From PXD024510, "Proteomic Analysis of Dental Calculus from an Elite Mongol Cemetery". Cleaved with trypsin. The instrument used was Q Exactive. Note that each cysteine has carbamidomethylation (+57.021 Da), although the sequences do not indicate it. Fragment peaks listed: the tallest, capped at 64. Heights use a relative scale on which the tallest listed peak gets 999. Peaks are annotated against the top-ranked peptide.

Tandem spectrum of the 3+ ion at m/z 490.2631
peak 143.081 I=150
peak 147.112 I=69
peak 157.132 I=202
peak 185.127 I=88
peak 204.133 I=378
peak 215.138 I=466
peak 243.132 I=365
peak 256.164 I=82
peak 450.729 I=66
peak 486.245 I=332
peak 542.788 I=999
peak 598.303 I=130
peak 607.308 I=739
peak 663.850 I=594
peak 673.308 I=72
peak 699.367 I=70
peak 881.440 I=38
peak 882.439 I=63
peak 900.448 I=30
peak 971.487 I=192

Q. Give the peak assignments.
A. {"147.112": "y1", "204.133": "y2", "673.308": "y6", "900.448": "y8", "450.729": "y8^2", "971.487": "y9", "486.245": "y9^2", "542.788": "y10^2", "607.308": "y11^2", "663.850": "y12^2", "699.367": "y13^2", "143.081": "b2", "256.164": "b3", "882.439": "y8-H2O", "598.303": "y11-H2O^2", "157.132": "internal AL-CO", "185.127": "internal AL", "215.138": "internal LE-CO", "243.132": "internal LE"}

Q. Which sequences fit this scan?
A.
#1 AALELAARPENEGK (confidence 0.99)

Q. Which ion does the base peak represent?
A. The peak at m/z 542.788 comes from y10^2, that is, the last 10 residues (LAARPENEGK), charge 2+.

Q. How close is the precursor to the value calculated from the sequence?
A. -0.5 ppm, based on a calculated m/z of 490.2633.

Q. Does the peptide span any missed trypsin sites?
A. No missed cleavages.